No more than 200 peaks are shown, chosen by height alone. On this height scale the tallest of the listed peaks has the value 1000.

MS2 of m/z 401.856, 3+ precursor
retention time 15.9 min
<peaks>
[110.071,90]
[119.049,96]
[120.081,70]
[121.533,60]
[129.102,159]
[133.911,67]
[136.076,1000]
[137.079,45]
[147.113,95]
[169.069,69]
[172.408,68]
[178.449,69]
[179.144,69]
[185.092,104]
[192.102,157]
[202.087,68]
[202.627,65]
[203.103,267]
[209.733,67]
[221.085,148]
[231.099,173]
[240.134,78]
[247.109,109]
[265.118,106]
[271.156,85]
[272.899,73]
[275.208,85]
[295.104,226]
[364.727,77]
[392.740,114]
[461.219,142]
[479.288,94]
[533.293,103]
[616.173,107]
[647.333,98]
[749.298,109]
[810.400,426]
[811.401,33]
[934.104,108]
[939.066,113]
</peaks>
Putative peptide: YTEYNEEKK
Confidence: near certain
Runners-up: none close
PTMs: none | Elemental formula: C53H78N12O20 | Monoisotopic mass: 1202.5455 Da | Intensity explained: 55% | Bonds covered: 7 of 8 | Protein: STAM-binding protein (STAMBP, O95630) | Protein's organism: Homo sapiens
Annotated peaks: 129.102 -> y1-H2O; 136.076 -> Imm-Y; 137.079 -> Imm-Y+i; 147.113 -> y1; 202.627 -> y3(2+); 203.103 -> internal TE-CO; 231.099 -> internal TE; 247.109 -> b2-H2O; 265.118 -> b2; 275.208 -> y2; 461.219 -> y7-H2O(2+); 533.293 -> y4; 647.333 -> y5; 810.400 -> y6; 811.401 -> y6+i

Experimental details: This one is from Homo sapiens. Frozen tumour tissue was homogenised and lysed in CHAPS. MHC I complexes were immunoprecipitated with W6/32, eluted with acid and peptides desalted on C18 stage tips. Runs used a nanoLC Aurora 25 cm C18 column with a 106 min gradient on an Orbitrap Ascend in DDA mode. Conditions of this sample: material: primary tumor tissue (rectum); clinical group: rectum adenocarcinoma; extract: HLA class I peptides (W6/32 immunoprecipitation). The spectra come from peptides that were not subjected to protease digestion. Instrument | Orbitrap Ascend.